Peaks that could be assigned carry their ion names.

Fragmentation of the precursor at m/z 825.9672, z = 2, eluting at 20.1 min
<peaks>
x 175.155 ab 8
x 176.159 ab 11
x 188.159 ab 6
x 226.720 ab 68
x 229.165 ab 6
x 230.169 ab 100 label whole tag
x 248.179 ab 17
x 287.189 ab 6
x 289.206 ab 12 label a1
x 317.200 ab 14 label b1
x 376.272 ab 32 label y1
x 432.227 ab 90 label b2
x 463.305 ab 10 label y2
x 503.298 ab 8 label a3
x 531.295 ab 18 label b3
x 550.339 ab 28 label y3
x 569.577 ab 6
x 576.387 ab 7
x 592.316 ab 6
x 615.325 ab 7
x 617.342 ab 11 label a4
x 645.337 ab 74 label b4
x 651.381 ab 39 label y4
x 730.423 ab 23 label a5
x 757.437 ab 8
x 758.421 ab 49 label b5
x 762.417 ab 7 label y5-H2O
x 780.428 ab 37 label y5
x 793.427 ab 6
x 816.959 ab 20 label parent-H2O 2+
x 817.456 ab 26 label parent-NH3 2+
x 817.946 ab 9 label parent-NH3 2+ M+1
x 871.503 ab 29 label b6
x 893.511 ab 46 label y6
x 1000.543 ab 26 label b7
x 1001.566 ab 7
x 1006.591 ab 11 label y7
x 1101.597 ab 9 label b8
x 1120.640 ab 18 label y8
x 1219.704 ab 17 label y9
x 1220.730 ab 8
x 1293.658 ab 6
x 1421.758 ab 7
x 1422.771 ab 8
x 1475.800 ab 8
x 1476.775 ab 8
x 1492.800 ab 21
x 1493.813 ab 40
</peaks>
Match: [+229.1629]-SDVNIIETSSK[+229.1629], probability 0.99
Mods: a TMT 6/10/11-plex tag on the N-terminus and a TMT 6/10/11-plex tag on K11
Calculated monoisotopic mass: 1649.9242 Da
Mass error: -2.6 ppm
Bond coverage: 10 of 10
Observed mass: 1649.920 Da

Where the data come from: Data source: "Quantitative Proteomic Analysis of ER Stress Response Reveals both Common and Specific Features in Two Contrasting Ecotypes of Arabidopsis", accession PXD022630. The analysed material came from Arabidopsis thaliana. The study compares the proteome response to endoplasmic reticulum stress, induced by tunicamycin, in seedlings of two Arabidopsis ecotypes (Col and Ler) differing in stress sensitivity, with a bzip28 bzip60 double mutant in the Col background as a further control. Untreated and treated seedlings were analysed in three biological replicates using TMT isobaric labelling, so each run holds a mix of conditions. Recorded for this sample: material: whole seedlings. Digested with trypsin. The measurements used Q Exactive as the mass spectrometer and HCD for fragmentation.